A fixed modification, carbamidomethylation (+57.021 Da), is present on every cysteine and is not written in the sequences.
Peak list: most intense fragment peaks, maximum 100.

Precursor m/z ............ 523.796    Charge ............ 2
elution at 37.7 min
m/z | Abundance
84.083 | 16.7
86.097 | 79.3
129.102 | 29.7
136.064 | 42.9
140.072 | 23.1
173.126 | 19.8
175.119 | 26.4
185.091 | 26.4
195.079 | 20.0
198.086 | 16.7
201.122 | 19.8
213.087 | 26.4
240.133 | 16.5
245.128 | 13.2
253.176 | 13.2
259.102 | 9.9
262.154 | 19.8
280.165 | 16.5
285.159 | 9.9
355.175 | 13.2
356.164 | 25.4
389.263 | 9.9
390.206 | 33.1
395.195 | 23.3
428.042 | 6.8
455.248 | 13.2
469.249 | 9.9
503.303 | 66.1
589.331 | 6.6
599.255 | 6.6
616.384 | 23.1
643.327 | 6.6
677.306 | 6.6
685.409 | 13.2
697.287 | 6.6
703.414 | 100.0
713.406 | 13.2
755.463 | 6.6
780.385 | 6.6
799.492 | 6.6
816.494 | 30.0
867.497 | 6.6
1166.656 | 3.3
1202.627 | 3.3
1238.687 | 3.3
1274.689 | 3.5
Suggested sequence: ETLSLLQSR
How sure: 99%
PTMs: none | Formula: C44H79N13O16 | Calculated mass: 1045.5768 Da | Explained intensity: 53% | Bonds covered: 7 of 8 | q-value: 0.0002
Assigned peaks:
* 175.119 = y1
* 262.154 = y2
* 390.206 = y3
* 503.303 = y4
* 616.384 = y5
* 703.414 = y6
* 816.494 = y7
* 245.128 = y2-NH3
* 685.409 = y6-H2O
* 799.492 = y7-NH3
* 213.087 = b2-H2O
* 173.126 = int(LS-CO)
* 201.122 = int(LS)
* 86.097 = imm(L/I)

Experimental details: Cleaved with trypsin.